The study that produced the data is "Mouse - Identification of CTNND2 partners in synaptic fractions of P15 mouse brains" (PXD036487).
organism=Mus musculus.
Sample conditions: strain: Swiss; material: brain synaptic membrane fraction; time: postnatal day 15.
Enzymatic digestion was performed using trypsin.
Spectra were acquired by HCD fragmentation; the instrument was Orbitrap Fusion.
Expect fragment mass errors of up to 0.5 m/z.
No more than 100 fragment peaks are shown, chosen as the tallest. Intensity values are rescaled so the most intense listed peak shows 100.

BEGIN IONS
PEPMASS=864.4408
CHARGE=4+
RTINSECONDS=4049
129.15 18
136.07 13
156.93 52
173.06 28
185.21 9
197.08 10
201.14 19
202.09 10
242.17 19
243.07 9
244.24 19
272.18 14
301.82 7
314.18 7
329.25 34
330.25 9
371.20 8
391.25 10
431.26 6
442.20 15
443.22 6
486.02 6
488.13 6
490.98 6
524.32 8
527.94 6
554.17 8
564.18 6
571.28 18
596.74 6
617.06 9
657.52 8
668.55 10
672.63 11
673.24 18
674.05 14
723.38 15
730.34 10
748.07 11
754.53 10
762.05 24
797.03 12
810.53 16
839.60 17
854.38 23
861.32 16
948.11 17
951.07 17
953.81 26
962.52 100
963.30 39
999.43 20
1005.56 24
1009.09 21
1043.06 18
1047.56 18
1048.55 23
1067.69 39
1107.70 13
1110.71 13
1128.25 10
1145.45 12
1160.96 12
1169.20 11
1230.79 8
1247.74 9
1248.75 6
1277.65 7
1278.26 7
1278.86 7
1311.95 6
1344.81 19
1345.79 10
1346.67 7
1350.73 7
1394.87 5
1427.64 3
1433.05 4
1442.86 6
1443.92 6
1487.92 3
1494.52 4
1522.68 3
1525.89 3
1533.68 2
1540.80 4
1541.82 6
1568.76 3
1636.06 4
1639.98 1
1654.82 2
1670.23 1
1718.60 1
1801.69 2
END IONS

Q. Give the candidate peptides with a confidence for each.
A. SLQLEPSFVGNKHLEDAGSTPSIGENDLKFPK, 0.99

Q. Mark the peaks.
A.
129.15 y1-H2O
201.14 b2
244.24 y2
329.25 b3
391.25 y3
431.26 y7^2+
442.20 b4
443.22 b4 isotope
524.32 y9^2+
571.28 b5
723.38 y13^2+
762.05 y21^3+
1005.56 b19^2+
1043.06 y29^3+
1047.56 y9
1247.74 y11
1248.75 y11 isotope
1344.81 y12
1345.79 y12 isotope
1350.73 y25^2+
1442.86 y27^2+
1654.82 b31^2+

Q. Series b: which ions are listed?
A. b2, b3, b4, b5, b19 and b31.

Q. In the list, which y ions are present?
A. y2, y3, y7, y9, y11, y12, y13, y21, y25, y27 and y29.

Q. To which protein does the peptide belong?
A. Rapamycin-insensitive companion of mTOR (Rictor, Q6QI06), residues 1155 to 1186.